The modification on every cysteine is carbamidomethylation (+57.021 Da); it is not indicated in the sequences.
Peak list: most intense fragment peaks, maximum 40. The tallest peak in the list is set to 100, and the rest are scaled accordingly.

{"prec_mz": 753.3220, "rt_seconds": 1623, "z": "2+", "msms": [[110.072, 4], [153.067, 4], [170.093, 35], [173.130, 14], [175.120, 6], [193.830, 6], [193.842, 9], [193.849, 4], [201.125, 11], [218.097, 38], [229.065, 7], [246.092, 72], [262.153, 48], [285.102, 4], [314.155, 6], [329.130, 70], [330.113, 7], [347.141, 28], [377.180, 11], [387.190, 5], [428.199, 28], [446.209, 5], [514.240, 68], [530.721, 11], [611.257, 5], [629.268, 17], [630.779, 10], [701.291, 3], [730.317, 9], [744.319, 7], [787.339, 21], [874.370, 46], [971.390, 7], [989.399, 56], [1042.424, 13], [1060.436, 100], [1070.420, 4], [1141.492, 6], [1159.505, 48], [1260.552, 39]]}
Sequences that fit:
* NMTVADSGTN[+0.9840]HDSR: 0.99
Calculated mass: 1504.6212 Da | Mass error: +5.5 ppm | Intensity explained: 92% | Bond coverage: 12 of 13
Fragment matches: y10 1060.44 | b2 246.09 | b3-18 329.13 | y4 514.24 | y9 989.40 | y11 1159.51 | y2 262.15 | y8 874.37 | y12 1260.55 | a2 218.10 | b4-18 428.20 | b3 347.14 | y7 787.34 | y5 629.27 | int(TV-28) 173.13 | y10-18 1042.42 | y10^2+ 530.72 | int(TV) 201.13 | y3 377.18 | y12^2+ 630.78 | y6 730.32 | parent-18^2+ 744.32 | b2-17 229.07 | b3-17 330.11 | y9-18 971.39 | y1 175.12 | y11-18 1141.49 | y5-18 611.26 | int(TVAD) 387.19 | b4 446.21 | imm. H 110.07 | b7-18 701.29

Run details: This one is from Homo sapiens. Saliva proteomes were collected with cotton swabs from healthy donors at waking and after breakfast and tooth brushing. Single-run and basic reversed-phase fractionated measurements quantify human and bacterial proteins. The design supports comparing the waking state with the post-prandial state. Conditions of this sample: material: saliva; clinical group: healthy; fraction: 1. Enzyme used for proteolysis: trypsin. Fragmentation was carried out by HCD.